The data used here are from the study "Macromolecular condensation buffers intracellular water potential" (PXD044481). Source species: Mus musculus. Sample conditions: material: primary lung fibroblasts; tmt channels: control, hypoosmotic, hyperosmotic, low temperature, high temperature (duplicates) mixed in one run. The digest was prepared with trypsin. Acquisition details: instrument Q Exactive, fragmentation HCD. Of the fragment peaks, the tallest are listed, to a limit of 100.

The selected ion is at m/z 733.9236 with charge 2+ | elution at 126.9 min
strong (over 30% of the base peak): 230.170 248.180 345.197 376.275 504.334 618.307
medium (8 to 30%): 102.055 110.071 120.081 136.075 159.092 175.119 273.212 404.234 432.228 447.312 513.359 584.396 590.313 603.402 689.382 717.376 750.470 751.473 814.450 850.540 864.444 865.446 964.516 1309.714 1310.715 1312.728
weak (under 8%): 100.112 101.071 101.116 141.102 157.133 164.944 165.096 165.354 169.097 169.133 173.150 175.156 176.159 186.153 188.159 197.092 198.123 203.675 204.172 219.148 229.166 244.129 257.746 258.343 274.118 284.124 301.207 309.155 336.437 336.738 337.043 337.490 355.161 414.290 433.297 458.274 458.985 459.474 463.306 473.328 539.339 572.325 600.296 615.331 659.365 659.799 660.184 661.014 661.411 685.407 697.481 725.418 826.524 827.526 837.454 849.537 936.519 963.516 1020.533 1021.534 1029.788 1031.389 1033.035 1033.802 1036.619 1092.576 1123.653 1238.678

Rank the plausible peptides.
[+229.1629]-DSWVFVGAK[+229.1629] (0.99)

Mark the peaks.
- 376.28: y1
- 447.31: y2
- 504.33: y3
- 603.40: y4
- 750.47: y5
- 849.54: y6
- 345.20: b1
- 432.23: b2
- 618.31: b3
- 717.38: b4
- 864.44: b5
- 963.52: b6
- 1020.53: b7
- 600.30: b3-H2O
- 404.23: a2
- 590.31: a3
- 689.38: a4
- 120.08: immonium F
- 159.09: immonium W
- 230.17: intact tag

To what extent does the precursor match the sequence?
The theoretical m/z is 733.9240, which gives an error of -0.6 ppm.

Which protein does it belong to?
Protein FAM3A (Fam3a, Q9D8T0), residues 181 to 189; number of other genes with the same peptide: 1.

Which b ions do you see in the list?
b1, b2, b3, b4, b5, b6 and b7.